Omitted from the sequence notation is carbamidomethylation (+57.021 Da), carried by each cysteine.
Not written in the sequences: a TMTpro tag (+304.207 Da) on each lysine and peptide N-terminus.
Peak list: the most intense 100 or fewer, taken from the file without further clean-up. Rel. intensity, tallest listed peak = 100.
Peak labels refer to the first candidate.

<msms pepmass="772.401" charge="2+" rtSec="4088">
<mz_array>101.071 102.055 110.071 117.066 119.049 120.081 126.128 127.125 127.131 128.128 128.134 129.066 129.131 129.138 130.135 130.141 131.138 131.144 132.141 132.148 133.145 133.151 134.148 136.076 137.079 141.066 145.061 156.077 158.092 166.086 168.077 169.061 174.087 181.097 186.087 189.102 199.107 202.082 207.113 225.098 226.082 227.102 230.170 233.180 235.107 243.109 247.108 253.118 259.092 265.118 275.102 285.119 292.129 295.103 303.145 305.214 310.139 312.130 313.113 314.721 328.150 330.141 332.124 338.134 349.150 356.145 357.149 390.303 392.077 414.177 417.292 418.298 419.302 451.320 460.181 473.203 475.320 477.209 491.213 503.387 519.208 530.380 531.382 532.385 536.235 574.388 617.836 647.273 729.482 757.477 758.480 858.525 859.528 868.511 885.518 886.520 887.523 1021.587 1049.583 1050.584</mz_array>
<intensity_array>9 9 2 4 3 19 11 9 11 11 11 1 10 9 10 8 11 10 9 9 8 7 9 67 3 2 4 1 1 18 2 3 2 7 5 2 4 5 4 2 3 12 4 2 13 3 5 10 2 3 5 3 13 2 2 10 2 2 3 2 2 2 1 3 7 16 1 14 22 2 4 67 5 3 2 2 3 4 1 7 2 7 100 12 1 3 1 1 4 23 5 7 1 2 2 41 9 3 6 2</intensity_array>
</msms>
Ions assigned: 166.086: y1+; 253.118: y2+; 310.139: y3+; 418.298: b1+; 531.382: b2+; 757.477: b4+; 886.520: b5+; 1049.583: b6+; 235.107: y2-H2O+; 292.129: y3-H2O+; 349.150: y4-H2O+; 477.209: y5-H2O+; 868.511: b5-H2O+; 390.303: a1+; 503.387: a2+; 729.482: a4+; 858.525: a5+; 1021.587: a6+; 117.066: int(GS-CO); 145.061: int(GS); 158.092: int(QG-CO); 186.087: int(QG); 199.107: int(PE-CO); 202.082: int(GGS); 227.102: int(PE); 243.109: int(QGG); 259.092: int(EE); 330.141: int(QGGS); 338.134: int(PEE-H2O); 356.145: int(PEE); 519.208: int(PEEY); 101.071: Imm-Q; 102.055: Imm-E; 120.081: Imm-F; 136.076: Imm-Y; 305.214: cleaved tag; 126.128: reporter ion; 127.125: reporter ion; 127.131: reporter ion; 128.128: reporter ion; 128.134: reporter ion; 129.131: reporter ion; 129.138: reporter ion; 130.135: reporter ion; 130.141: reporter ion; 131.138: reporter ion; 131.144: reporter ion; 132.141: reporter ion; 132.148: reporter ion; 133.145: reporter ion; 133.151: reporter ion; 134.148: reporter ion; 137.079: Imm-Y isotope; 357.149: int(PEE) isotope; 419.302: b1+ isotope; 532.385: b2+ isotope; 758.480: b4+ isotope; 859.528: a5+ isotope; 887.523: b5+ isotope; 1050.584: b6+ isotope
Putative peptide: LLPEEYQGGSF
P(correct): 99%
Modifications: only the fixed ones; Formula: C65[13C]7H107N13[15N]2O22; Matched intensity: 85%; Bonds covered: 8 of 10; From protein: Pyruvate dehydrogenase protein X component, mitochondrial (PDHX, O00330); Position in protein: 405-415; Organism: Homo sapiens; Order not fixed by the main ion series: P3-E4, Q7-G8

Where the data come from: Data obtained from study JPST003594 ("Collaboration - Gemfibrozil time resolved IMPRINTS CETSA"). The biological material was derived from Homo sapiens. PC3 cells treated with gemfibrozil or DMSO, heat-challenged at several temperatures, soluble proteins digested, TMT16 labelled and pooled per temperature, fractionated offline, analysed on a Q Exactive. Sample details: strain: PC3; fraction: 7. For digestion, trypsin was used. The fragmentation method was HCD, and the measurements were made on Q Exactive.